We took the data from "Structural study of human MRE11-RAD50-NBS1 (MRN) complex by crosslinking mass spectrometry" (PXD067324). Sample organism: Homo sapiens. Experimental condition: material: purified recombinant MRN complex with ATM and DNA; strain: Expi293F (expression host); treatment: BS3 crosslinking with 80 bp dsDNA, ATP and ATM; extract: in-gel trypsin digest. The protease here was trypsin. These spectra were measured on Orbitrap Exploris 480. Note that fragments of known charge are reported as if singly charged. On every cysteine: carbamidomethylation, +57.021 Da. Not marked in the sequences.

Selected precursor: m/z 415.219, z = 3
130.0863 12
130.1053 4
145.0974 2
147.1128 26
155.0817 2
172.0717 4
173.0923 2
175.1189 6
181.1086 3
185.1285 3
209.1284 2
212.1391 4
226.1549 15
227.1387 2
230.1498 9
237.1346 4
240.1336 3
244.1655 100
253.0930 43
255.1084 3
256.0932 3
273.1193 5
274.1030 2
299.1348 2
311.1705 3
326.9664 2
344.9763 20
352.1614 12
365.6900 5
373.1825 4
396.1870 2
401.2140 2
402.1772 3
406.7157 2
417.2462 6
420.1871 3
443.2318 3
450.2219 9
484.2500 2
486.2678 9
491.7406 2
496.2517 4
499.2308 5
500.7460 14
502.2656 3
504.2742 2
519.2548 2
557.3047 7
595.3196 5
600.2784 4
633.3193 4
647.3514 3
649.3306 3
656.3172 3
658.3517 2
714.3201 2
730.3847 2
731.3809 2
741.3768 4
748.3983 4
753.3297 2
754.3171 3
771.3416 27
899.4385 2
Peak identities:
244.1655	y2
253.0930	internal-HD
147.1128	y1
226.1549	y2-H2O
500.7460	b9++
352.1614	internal-VHD
130.0863	y1-NH3
230.1498	b2
499.2308	internal-FVHD
273.1193	internal-GNT
595.3196	y5
496.2517	y4
212.1391	b2-H2O
748.3983	b7
172.0717	internal-GN
237.1346	internal-VH
420.1871	internal-GNTF
502.2656	b5
443.2318	b8++
649.3306	b6
255.1084	internal-GNT-H2O
491.7406	b9-H2O++
401.2140	b4
227.1387	y2-NH3
730.3847	b7-H2O
484.2500	b5-H2O
Candidate: TKGNTFVHDPK [99%]
Monoisotopic mass: 1242.6357 Da
Backbone bonds with an ion: 8 of 10
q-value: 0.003
Source protein: DNA repair protein RAD50 (RAD50, Q92878)
Taxon: Homo sapiens
Neutral mass: 1242.635 Da
Termini: one end was not made by the enzyme
Order not fixed by the main ion series: T1-K2, G3-N4